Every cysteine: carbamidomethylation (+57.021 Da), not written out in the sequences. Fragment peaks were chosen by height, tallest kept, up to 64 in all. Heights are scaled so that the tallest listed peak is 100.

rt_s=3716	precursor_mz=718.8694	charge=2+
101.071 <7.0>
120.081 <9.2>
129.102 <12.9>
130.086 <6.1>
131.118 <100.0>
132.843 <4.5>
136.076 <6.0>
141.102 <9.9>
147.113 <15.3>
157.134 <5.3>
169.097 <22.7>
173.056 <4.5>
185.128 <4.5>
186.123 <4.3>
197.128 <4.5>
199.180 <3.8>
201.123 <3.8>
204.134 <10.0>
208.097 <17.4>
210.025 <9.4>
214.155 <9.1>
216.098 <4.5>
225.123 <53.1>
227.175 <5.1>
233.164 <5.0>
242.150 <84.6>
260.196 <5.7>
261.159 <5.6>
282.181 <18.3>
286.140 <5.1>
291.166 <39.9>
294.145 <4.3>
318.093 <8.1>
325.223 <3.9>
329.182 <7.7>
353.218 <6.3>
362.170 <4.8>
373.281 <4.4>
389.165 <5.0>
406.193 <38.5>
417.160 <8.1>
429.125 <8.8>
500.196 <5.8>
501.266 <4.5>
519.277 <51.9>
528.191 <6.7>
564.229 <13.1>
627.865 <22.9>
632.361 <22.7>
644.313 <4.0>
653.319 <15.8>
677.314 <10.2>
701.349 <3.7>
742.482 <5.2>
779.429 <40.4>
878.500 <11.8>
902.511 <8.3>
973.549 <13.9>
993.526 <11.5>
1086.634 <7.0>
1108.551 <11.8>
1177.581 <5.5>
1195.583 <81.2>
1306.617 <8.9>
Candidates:
- LQSDDVFILDSGK (almost certain)
Modifications: none
Molecular formula: C63H101N15O23
Error: +3.3 ppm
Bond coverage: 11 of 12
Precursor neutral mass: 1435.724 Da
Order not shown by the fragments: L1-Q2
Assigned peaks: y1 (147.113) | y2 (204.134) | y3 (291.166) | y4 (406.193) | y5 (519.277) | y6 (632.361) | y7 (779.429) | y8 (878.500) | y9 (993.526) | y10 (1108.551) | y11 (1195.583) | b2 (242.150) | b3 (329.182) | y1-H2O (129.102) | y1-NH3 (130.086) | y2-H2O (186.123) | y4-NH3 (389.165) | y5-H2O (501.266) | y11-H2O (1177.581) | y12-NH3 (1306.617) | y12-H2O++ (653.319) | b2-NH3 (225.123) | a2 (214.155) | int IL-CO (199.180) | int QS (216.098) | int IL (227.175) | int FI-CO (233.164) | int FI (261.159) | int SDD (318.093) | int DVF (362.170) | int SDDV (417.160) | Imm-Q (101.071) | Imm-F (120.081)

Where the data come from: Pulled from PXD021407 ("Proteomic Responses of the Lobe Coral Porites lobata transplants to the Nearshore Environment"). The sample under study is from Porites lobata. The sample: material: coral fragment; extract: host S9 post-mitochondrial protein fraction, tryptic digest. Peptides were produced with trypsin as the protease. MS instrument: Q Exactive | fragmentation: HCD.